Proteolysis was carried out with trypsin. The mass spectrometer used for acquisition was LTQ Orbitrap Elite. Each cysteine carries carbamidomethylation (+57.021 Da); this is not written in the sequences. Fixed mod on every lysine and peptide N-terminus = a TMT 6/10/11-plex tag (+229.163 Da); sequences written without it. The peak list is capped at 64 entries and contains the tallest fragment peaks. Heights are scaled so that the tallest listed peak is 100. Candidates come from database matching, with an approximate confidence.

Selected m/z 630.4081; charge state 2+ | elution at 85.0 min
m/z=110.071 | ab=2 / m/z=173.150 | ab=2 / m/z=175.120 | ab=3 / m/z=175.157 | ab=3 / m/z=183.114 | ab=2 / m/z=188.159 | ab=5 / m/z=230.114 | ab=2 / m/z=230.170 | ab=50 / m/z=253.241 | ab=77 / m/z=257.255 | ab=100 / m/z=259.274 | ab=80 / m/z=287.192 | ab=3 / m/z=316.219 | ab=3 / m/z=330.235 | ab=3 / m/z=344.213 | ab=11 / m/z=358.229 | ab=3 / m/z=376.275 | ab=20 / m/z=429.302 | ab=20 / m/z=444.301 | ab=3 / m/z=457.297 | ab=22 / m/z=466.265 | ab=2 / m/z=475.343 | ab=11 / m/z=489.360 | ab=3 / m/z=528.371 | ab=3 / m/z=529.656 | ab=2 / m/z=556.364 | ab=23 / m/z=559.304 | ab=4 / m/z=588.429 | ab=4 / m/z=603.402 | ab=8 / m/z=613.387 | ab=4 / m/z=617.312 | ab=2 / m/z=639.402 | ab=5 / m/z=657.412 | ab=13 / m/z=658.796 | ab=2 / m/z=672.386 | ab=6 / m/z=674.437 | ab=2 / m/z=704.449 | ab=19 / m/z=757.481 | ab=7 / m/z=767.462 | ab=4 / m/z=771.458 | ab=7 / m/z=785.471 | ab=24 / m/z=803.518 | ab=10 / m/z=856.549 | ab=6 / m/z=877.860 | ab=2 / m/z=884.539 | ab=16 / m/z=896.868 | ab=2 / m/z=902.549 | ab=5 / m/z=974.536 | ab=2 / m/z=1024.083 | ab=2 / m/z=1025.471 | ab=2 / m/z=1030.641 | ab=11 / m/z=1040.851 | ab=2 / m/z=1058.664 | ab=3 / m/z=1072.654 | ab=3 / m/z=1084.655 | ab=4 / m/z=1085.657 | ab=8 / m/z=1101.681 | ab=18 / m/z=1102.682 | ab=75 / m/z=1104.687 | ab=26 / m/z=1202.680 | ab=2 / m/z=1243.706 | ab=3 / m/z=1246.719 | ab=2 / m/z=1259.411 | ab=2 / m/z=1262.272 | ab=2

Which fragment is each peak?
376.275 = y1+ +K; 475.343 = y2+ +V; 603.402 = y3+ +Q; 704.449 = y4+ +T; 803.518 = y5+ +V; 287.192 = b1+ +G; 344.213 = b2+ +G; 457.297 = b3+ +I; 556.364 = b4+ +V; 657.412 = b5+ +T; 785.471 = b6+ +Q; 884.539 = b7+ +V; 639.402 = b5-H2O+; 767.462 = b6-H2O+; 316.219 = a2+; 429.302 = a3+; 528.371 = a4+; 757.481 = a6+; 856.549 = a7+; 230.170 = tag ion

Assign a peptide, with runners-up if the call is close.
GGIVTQVK, 0.99

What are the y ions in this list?
y1, y2, y3, y4 and y5.

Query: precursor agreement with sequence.
That is an error of +0.1 ppm, since the calculated m/z is 630.4080.

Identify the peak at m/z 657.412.
What appears at m/z 657.412 is b5+, namely the first 5 residues (GGIVT), charge 1+.

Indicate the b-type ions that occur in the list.
b1, b2, b3, b4, b5, b6 and b7.